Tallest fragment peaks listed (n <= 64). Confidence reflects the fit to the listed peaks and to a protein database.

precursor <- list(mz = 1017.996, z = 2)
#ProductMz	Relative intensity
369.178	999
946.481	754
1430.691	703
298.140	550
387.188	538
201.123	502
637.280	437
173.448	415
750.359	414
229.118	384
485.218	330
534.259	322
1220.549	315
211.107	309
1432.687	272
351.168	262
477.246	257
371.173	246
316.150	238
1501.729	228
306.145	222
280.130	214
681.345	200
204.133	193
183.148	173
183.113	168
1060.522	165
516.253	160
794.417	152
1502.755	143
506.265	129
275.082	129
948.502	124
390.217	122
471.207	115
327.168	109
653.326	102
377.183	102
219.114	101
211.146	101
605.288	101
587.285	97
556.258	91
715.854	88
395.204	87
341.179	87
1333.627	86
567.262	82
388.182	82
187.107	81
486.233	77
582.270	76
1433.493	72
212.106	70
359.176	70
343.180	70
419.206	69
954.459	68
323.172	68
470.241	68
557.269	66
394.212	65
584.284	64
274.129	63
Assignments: 204.133: y2 +GK, 390.217: y3 +W, 477.246: y4 +S, 637.280: y5 +C(+57.02), 750.359: y6 +L, 946.481: y8 +PV, 1060.522: y9 +N, 1220.549: y10 +C(+57.02), 1333.627: y11 +I, 1430.691: y12 +P, 715.854: y12²⁺, 1501.729: y13 +A, 229.118: b2 +(+42.01)-SV, 316.150: b3 +S, 387.188: b4 +A, 534.259: b5 +F, 605.288: b6 +A, 187.107: y2-NH3, 211.107: b2-H2O, 298.140: b3-H2O, 369.178: b4-H2O, 587.285: b6-H2O, 201.123: a2, 183.148: int PI-CO, 211.146: int PI, 219.114: int AF, 275.082: int C(+57.02)N, 306.145: int SAF, 371.173: int PIC(+57.02), 377.183: int SAFA, 470.241: int PVLC(+57.02), 485.218: int PIC(+57.02)N, 582.270: int PIC(+57.02)NP
Plausible peptides:
1. (+42.01)-SVSAFAPIC(+57.02)NPVLC(+57.02)SWGK (0.85)
Mods: acetylation on the N-terminus, carbamidomethylation on C9 and carbamidomethylation on C14 | Molecular formula: C91H139N23O26S2 | Calculated monoisotopic mass: 2033.9703 Da | Share of listed intensity explained: 71% | Bond coverage: 14 of 17 | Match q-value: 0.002 | Stretches of unproven order: S1-V2, P11-V12, G17-K18

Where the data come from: Sample origin: Mus musculus. Recorded for this sample: material: cerebral cortex; treatment: naive (no nerve injury); fraction: 5. Digestion was done with trypsin. Spectra were recorded on Orbitrap Fusion using HCD fragmentation.